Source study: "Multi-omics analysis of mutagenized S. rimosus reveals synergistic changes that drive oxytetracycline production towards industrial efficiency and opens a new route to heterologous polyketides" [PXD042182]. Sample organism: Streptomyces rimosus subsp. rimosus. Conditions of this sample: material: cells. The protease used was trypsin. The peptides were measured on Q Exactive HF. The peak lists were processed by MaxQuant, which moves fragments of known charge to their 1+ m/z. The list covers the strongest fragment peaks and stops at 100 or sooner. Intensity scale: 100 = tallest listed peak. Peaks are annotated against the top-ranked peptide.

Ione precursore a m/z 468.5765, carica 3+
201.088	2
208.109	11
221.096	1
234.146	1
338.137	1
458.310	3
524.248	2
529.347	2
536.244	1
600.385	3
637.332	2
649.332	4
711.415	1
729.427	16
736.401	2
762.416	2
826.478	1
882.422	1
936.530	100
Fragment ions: y2 (234.146), y8 (882.422)
Best match: VATHILAYEGDSK
Chance of being right: 60%
Close rivals: something unlisted (40%)
Neutral mass: 1402.708 Da